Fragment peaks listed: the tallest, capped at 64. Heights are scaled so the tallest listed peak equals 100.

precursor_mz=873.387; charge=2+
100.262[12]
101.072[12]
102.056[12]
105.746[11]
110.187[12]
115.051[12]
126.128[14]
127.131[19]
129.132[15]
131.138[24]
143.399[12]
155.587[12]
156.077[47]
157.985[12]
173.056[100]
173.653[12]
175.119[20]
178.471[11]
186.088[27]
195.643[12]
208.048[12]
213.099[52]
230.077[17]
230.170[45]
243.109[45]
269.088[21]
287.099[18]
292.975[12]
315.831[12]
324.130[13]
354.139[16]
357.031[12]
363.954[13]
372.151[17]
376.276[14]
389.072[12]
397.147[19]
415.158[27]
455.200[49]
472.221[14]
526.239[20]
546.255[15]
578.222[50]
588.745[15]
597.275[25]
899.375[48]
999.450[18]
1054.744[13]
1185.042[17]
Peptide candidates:
1) (+43.01)-EGGQYGLVAAC(+57.02)AAGGQGH	0.99
Theoretical neutral mass: 1744.7587 Da | From protein: Trifunctional enzyme subunit beta, mitochondrial (HADHB, P55084) | Location: 448-465 | Taxon: Homo sapiens | Measured neutral mass: 1744.759 Da | Residues whose order the peaks leave open: G6-V8, A9-C11, G14-Q16
Matched peaks:
| m/z | ion |
|---|---|
| 156.077 | y1 |
| 213.099 | y2 |
| 455.200 | y5 |
| 526.239 | y6 |
| 597.275 | y7 |
| 899.375 | y10 |
| 173.056 | b1 |
| 230.077 | b2 |
| 287.099 | b3 |
| 415.158 | b4 |
| 578.222 | b5 |
| 324.130 | y3-17 |
| 269.088 | b3-18 |
| 397.147 | b4-18 |
| 115.051 | GG internal |
| 186.088 | GQ internal |
| 243.109 | GGQ internal |
| 101.072 | imm. Q |
| 102.056 | imm. E |

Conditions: The material is from Homo sapiens. Sample details: strain: U1810; material: lung cancer cell line cells; time: 32 h after transfection; method: TMT-10plex, HiRIEF, Q Exactive. Fragmentation method: HCD.